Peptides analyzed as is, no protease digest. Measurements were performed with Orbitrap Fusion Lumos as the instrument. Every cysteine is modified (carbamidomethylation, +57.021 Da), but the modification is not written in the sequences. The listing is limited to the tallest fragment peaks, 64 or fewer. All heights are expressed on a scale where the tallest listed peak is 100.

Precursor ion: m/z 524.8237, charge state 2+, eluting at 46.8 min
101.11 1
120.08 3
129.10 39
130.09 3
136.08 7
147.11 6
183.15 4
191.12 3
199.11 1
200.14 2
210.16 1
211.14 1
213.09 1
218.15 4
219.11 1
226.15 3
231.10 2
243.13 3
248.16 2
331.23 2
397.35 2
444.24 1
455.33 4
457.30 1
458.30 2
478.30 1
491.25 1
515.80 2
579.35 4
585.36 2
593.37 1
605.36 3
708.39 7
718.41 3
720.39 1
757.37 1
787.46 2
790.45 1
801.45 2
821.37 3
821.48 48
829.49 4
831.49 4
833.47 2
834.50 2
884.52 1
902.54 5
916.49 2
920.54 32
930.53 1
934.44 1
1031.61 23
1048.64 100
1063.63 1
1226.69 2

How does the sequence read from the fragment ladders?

The precursor appears at m/z 524.8237 with charge 2+; its neutral mass is 1047.633 Da.

The y series is read from the C-terminus and starts from water plus a proton (19.018):
y1 147.11: +128.09 = K
y2 218.15: +71.04 = A
y3 331.23: +113.08 = L/I
y4 478.30: +147.07 = F
y5 579.35: +101.05 = T
y6 708.39: +129.04 = E
y7 821.48: +113.09 = L/I
y8 920.54: +99.06 = V
Difference between MH+ and the last y ion: 128.10 = K

Stepping through the b ions from the N-terminus, beginning from a proton (1.007):
b ion 718.41: +717.40 = an open gap
b ion 831.49: +113.08 = L/I
b ion 902.54: +71.05 = A
The last b ion falls 128.09 short of MH+ minus water, which corresponds to K

The spectrum matches KVLETFLAK, whose calculated mass is 1047.633 Da. These steps cannot tell L from I.

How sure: firm
Annotation: a1 = 101.11, imm F = 120.08, y1-18 = 129.10, y1-17 = 130.09, y1 = 147.11, y2-18 = 200.14, b2-18 = 210.16, b2-17 = 211.14, y2 = 218.15, y3 = 331.23, y4 = 478.30, internal LETF = 491.25, y5 = 579.35, y6 = 708.39, b6 = 718.41, y7 = 821.48, b7 = 831.49, b8-18 = 884.52, b8 = 902.54, y8 = 920.54, prec = 1048.64